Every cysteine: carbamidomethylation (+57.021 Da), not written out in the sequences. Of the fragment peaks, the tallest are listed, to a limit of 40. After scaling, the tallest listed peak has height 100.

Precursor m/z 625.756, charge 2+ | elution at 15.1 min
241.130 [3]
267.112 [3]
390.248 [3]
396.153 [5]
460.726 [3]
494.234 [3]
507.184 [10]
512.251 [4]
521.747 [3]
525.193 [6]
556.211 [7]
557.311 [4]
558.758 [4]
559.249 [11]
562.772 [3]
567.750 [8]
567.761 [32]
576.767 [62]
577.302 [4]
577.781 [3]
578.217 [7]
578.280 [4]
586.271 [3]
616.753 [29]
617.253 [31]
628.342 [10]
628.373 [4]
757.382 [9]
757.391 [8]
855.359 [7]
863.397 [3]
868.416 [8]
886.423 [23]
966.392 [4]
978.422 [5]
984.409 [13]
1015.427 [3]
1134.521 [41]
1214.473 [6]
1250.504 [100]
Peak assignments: 267.11 [b2+]; 396.15 [b3+]; 507.18 [b4-H2O+]; 512.25 [y9-H3PO4++]; 525.19 [b4+]; 556.21 [y4+]; 557.31 [y5-H3PO4+]; 576.77 [precursor-H3PO4++]; 578.22 [b5-H2O+]; 616.75 [precursor-H2O++]; 617.25 [precursor-NH3++]; 628.34 [y6-H3PO4+]; 757.38 [y7-H3PO4+]; 855.36 [y7+]; 863.40 [b8-H3PO4+]; 886.42 [y8-H3PO4+]; 966.39 [y8-H2O+]; 978.42 [b9-H3PO4+]; 984.41 [y8+]; 1250.50 [precursor+]
Peptide call: EHEEAVS(+79.97)VDR [99%]
PTMs: phosphorylation on S7; Formula: C47H76N15O23P; Matched intensity: 69%; Backbone bonds with an ion: 4 of 9; Protein's organism: Homo sapiens; Order taken from the database: E1-H2, A5-V6, S7-R10

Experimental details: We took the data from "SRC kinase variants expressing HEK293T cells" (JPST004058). The sample under study is from Homo sapiens. The sample: strain: HEK293T; material: cell lysate; extract: TiO2 phosphopeptide enrichment. Digestion of the proteins employed trypsin.